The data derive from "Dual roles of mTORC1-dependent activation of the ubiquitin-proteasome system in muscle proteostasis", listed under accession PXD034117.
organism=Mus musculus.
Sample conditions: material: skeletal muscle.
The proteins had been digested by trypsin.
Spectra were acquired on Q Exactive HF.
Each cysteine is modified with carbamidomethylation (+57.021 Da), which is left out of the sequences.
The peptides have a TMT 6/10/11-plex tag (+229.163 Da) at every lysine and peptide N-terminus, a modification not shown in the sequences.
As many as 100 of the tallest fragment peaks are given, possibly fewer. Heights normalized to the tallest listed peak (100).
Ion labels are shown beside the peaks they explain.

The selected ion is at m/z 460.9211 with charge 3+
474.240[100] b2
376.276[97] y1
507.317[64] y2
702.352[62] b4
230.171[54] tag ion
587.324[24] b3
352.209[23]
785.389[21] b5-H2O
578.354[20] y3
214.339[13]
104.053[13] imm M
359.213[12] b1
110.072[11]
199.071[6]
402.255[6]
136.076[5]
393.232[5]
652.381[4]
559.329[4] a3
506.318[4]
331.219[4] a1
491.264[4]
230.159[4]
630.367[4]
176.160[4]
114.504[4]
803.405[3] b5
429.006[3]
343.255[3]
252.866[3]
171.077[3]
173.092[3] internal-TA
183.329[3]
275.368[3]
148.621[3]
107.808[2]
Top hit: EDIDTAMK
Probability correct: 0.99
Other possibilities: none
PTMs: only the fixed ones | From protein: Hydroxyacyl-coenzyme A dehydrogenase, mitochondrial (Hadh, Q61425) | Position in protein: 242-249 | Observed mass: 1379.741 Da | Residues whose order the peaks leave open: none